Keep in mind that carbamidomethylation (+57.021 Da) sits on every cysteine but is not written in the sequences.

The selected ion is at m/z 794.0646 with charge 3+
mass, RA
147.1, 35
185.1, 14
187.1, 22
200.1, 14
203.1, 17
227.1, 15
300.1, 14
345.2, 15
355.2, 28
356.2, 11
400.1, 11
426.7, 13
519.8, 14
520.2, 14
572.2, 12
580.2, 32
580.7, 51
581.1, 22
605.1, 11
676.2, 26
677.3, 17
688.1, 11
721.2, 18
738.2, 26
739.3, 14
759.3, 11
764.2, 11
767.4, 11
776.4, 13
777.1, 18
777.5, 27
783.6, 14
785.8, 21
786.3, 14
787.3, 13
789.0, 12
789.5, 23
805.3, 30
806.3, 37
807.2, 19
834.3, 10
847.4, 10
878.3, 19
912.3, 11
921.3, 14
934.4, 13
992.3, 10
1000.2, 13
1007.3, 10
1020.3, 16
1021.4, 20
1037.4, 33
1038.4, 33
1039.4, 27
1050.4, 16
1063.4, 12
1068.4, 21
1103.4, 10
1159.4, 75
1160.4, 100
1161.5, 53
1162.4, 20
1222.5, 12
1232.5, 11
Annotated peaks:
1159.4: y10
580.7: y10^2
147.1: y1
1037.4: b9
805.3: y7
738.2: b6
878.3: y16^2
721.2: b6-NH3
345.2: y3
739.3: b6 M+1
834.3: b7-NH3
Interpretation: YM[Oxidation]NSLLIGELAPEQPSFEPTK, probability 90%
Molecular formula: C107H166N24O35S
Mass error: +2.2 ppm
Intensity explained: 25%
Cleavages seen: 7 of 20
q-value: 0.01
From protein: Acyl-CoA (8-3)-desaturase (Fads1, Q920L1)
Precursor neutral mass: 2379.172 Da

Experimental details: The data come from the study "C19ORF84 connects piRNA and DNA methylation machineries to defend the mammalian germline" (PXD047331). Sample source (organism): Mus musculus. Protein digestion was performed with trypsin. The mass spectrometer used was Orbitrap Fusion Lumos, with HCD as the fragmentation method. Expect fragment mass errors of up to 0.5 m/z.